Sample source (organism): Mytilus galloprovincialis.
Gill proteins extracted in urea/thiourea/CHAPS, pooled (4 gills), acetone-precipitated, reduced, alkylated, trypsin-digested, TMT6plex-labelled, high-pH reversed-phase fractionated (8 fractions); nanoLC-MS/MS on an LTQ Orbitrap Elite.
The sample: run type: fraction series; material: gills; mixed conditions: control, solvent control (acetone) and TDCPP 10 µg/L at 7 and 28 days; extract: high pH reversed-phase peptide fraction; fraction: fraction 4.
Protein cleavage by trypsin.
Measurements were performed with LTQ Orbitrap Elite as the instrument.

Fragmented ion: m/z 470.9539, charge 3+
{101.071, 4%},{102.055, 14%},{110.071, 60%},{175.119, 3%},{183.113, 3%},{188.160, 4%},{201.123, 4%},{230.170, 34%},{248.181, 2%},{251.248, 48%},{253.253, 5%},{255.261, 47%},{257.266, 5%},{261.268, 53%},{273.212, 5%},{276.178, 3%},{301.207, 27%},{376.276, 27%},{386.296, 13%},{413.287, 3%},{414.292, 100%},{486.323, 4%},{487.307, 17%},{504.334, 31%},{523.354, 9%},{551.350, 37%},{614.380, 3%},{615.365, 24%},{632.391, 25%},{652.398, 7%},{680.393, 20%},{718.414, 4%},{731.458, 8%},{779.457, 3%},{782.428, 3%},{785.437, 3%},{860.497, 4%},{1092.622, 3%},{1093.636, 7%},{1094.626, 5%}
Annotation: 414.292 is b2; 110.071 is imm H; 551.350 is b3; 230.170 is cleaved tag; 504.334 is y2; 301.207 is b1; 376.276 is y1; 632.391 is y3; 615.365 is y3-NH3; 680.393 is b4; 487.307 is y2-NH3; 102.055 is imm E; 386.296 is a2; 523.354 is a3; 731.458 is y4; 652.398 is a4; 273.212 is a1; 101.071 is imm Q; 860.497 is y5; 486.323 is y2-H2O; 779.457 is b5; 614.380 is y3-H2O; 276.178 is b3++
Call: (tmt)-AIHEVQQK(tmt) - 99%
PTMs: a TMT 6/10/11-plex tag on the N-terminus and a TMT 6/10/11-plex tag on K8
Chemical formula: C57[13C]8H109N15[15N]2O17
Precursor mass error: +0.2 ppm
Intensity explained: 70%
Precursor neutral mass: 1409.840 Da
Order not fixed by the main ion series: none